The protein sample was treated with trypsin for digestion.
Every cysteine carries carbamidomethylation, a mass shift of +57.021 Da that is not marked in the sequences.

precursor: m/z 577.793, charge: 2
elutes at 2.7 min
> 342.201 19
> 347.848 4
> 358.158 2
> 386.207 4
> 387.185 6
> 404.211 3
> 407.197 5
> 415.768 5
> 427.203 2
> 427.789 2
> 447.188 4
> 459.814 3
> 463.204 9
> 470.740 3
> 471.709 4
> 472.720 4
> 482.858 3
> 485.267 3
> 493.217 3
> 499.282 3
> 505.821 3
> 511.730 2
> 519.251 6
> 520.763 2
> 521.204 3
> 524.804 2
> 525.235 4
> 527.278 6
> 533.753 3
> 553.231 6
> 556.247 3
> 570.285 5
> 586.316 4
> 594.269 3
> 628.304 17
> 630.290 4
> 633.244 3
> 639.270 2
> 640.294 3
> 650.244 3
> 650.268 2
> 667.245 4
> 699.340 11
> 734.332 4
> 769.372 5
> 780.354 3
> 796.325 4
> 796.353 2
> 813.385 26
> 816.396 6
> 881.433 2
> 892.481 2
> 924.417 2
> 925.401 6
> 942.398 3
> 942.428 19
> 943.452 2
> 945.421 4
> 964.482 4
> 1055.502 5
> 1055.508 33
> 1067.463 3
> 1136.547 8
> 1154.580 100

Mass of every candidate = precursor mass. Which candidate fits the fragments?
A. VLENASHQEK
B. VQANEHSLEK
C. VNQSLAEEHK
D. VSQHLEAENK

Answer: A (VLENASHQEK).

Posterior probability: 99%
Labelled peaks: 1154.580 (p), 1055.508 (y9), 813.385 (y7), 942.428 (y8), 342.201 (b3), 628.304 (y5), 699.340 (y6), 463.204 (y8-NH3 2+), 519.251 (y9-H2O 2+), 527.278 (b5), 387.185 (y3-NH3), 925.401 (y8-NH3), 407.197 (y7 2+), 386.207 (y3-H2O), 734.332 (b7-NH3), 471.709 (y8 2+), 404.211 (y3), 796.353 (y7-NH3), 924.417 (y8-H2O)